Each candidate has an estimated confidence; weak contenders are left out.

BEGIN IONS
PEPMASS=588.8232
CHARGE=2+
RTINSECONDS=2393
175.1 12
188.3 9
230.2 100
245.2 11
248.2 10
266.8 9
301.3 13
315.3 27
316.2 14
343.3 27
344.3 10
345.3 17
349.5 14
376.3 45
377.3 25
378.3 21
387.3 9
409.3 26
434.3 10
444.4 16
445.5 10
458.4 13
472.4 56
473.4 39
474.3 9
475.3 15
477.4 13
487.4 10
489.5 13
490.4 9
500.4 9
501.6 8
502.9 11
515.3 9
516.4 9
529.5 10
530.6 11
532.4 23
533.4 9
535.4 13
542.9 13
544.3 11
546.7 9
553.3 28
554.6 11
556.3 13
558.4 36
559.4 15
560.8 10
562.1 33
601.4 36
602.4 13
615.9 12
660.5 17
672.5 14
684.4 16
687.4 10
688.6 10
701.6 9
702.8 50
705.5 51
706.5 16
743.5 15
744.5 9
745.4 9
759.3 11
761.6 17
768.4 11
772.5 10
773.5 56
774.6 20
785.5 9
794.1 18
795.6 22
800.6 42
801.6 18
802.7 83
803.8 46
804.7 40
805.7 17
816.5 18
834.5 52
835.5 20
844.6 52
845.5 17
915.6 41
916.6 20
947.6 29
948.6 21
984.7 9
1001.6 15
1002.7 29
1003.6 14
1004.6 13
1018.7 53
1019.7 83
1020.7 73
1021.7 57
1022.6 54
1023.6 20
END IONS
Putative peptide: (tmt)-LEETAAASR
Assignment confidence: 99%
Error: -2.6 ppm; Explained intensity: 28%; Protein match: HTH La-type RNA-binding domain-containing protein (PECAL_3P20410, A0A8J2SJN5)
Peak identities:
ion	m/z
y(1)	175.1
a(1) or y(3)-H2O	315.3
b(1)	343.3
y(4)-NH3	387.3
a(2)	444.4
y(5)-NH3	458.4
b(2)	472.4
y(5)	475.3
b(3)	601.4
b(3) 13C	602.4
b(4)-H2O	684.4
y(7)-H2O	687.4
y(7)	705.5
y(7) 13C	706.5
b(5)	773.5
b(5) 13C	774.6
y(8)	834.5
y(8) 13C	835.5
b(6)	844.6
b(6) 13C	845.5
b(7)	915.6
b(7) 13C	916.6
b(8)	1002.7
b(8) 13C	1003.6

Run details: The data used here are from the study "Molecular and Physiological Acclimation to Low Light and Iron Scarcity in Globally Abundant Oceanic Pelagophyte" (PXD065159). The sample derives from Pelagomonas calceolata. Conditions of this sample: strain: CCMP1756; material: cells; medium: Aquil synthetic seawater; mixed conditions: iron replete, deplete and resupply at high and low light, day and night, plus pooled reference; fraction: 10. The proteins underwent trypsin digestion. Spectra from LTQ Orbitrap Velos, fragmentation method CID. Fragment m/z values are accurate only to about 0.5.